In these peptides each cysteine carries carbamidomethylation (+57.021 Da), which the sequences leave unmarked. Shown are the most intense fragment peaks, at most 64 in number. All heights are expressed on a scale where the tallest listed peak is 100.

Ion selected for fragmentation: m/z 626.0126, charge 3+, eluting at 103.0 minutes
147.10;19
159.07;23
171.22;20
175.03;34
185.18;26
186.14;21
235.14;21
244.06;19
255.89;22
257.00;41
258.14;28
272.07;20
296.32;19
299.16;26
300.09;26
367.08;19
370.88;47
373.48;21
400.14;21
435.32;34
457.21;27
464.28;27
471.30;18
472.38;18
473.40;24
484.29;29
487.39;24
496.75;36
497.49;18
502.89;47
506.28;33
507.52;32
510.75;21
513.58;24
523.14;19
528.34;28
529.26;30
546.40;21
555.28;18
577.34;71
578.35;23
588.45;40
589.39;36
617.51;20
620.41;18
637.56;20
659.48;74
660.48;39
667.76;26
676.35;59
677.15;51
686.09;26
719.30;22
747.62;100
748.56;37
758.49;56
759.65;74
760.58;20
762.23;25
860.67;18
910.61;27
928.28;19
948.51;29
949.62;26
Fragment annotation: 147.10 [y1 +K], 373.48 [y3 +IL], 487.39 [y4 +N], 588.45 [y5 +T], 659.48 [y6 +A], 758.49 [y7 +V], 185.18 [b2 +LA], 948.51 [b8], 620.41 [p-H2O(3+)], 159.07 [Imm-W], 660.48 [y6+i]
Candidates, best first:
1. LAYVEWADAVVATNILK | very strong
Formula: C88H138N20O25 | Theoretical neutral mass: 1875.0142 Da | Share of listed intensity explained: 19% | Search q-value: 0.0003 | Observed mass: 1875.016 Da | Residues whose order the peaks leave open: L1-A2, Y3-D8, A9-V10

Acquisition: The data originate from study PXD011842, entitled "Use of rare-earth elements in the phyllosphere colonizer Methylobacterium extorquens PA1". Source species: Methylorubrum extorquens PA1. Proteolysis was carried out with trypsin. Acquisition details: instrument Orbitrap Fusion, fragmentation HCD. Expect fragment mass errors of up to 0.5 m/z.